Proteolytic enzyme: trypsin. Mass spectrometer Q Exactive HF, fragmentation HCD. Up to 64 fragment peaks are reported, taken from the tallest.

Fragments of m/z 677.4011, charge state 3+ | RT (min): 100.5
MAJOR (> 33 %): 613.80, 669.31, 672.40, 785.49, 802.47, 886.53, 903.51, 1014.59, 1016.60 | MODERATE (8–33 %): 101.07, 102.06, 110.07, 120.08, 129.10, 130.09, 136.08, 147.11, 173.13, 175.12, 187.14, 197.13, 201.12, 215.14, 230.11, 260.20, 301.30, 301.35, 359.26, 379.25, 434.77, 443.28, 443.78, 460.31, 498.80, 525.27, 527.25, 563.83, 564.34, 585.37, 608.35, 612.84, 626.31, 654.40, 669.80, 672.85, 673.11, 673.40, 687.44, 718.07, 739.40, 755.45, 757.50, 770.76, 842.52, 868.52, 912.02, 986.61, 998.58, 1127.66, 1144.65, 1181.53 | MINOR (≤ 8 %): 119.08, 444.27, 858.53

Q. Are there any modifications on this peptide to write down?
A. Nope.

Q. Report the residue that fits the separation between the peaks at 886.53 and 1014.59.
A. The observed gap, 128.06, agrees with the residue mass of glutamine (Q), 128.06.

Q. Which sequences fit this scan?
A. ITRITSLTQLTDNLTVLK
Reliability: 0.99
Runners-up: none

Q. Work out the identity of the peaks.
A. imm(Q) = 101.07, y(1)-H2O = 129.10, y(1)-NH3 = 130.09, y(1) = 147.11, SL-CO internal = 173.13, a(2) = 187.14, b(2)-H2O = 197.13, SL internal = 201.12, b(2) = 215.14, TQ internal = 230.11, y(2) = 260.20, y(3) = 359.26, b(8)-H2O^2+ = 434.77, b(8)^2+ = 443.78, y(4) = 460.31, b(9)-H2O^2+ = 498.80, y(10)-H2O^2+ = 563.83, b(10)^2+ = 564.34, b(5) = 585.37, b(6) = 672.40, y(6) = 687.44, b(7) = 785.49, y(7) = 802.47, b(8)-H2O = 868.52, b(8) = 886.53, y(8) = 903.51, y(9)-H2O = 998.58, b(9) = 1014.59, y(9) = 1016.60, y(10) = 1144.65

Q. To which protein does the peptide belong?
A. E3 ubiquitin-protein ligase TRIM32 (Trim32, Q8CH72), residues 68 to 85.